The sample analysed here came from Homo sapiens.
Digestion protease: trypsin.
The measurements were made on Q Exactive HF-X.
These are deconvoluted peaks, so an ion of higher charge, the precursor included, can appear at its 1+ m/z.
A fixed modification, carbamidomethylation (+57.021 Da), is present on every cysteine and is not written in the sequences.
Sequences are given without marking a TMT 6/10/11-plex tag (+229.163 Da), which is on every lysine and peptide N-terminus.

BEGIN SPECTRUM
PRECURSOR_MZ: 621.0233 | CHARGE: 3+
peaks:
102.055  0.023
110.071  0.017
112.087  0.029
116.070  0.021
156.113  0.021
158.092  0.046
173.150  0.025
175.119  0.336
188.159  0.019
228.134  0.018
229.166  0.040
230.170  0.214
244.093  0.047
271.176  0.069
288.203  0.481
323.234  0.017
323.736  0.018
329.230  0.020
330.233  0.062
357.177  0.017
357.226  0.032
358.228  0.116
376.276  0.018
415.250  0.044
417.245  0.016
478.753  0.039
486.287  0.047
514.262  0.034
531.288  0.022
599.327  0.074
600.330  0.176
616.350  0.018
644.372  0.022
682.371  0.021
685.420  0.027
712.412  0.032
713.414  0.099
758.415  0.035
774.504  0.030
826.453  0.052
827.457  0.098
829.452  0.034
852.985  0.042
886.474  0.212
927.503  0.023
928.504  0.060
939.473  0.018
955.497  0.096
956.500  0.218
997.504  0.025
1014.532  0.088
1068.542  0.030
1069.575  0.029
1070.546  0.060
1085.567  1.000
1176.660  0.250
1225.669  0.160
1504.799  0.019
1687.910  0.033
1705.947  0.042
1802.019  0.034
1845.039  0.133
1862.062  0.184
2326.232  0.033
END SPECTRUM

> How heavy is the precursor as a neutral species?
The neutral mass is 1860.048 Da, from (m/z − 1.00728) × 3.

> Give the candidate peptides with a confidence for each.
QQNASESKLELR - confident

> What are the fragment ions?
102.06: imm E, 112.09: imm R-17, 158.09: y1-17, 175.12: y1, 230.17: whole tag, 271.18: y2-17, 288.20: y2, 330.23: a1, 358.23: b1, 417.25: y3, 486.29: b2, 600.33: b3

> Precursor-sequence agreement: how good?
Error in ppm: +0.5 (calculated m/z 621.0230).

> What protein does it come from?
ATPase family AAA domain-containing protein 2 (ATAD2, Q6PL18), residues 1229 to 1240.

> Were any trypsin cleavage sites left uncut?
1 in total, after K8.

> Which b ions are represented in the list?
b1, b2 and b3.